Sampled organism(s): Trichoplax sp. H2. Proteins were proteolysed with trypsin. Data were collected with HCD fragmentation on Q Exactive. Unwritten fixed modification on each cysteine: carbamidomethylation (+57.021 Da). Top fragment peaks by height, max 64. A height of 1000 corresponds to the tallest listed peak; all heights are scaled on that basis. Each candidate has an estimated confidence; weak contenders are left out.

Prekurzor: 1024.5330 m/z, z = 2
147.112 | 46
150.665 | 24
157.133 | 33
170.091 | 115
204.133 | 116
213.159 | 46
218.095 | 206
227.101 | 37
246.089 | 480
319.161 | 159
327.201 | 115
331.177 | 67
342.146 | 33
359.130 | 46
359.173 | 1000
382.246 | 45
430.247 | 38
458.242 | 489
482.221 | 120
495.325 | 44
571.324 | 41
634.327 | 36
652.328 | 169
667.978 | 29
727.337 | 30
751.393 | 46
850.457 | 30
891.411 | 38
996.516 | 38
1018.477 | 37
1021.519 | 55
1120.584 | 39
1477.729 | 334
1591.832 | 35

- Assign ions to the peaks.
  147.112: y(1) +K | 204.133: y(2) +G | 319.161: y(3) +N(+0.98) | 482.221: y(4) +Y | 652.328: y(6) +GI | 751.393: y(7) +V | 850.457: y(8) +V | 1021.519: y(10) +GN | 1120.584: y(11) +V | 1477.729: y(14) +PEM | 246.089: b(2) +NM | 359.173: b(3) +I | 458.242: b(4) +V | 571.324: b(5) +L | 342.146: b(3)-NH3 | 218.095: a(2) | 331.177: a(3) | 430.247: a(4) | 213.159: int. IV | 227.101: int. PE

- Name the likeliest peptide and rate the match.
  NMIVLPEMVGNVVGIYN(+0.98)GK
Conf.: 99%
Alternatives: -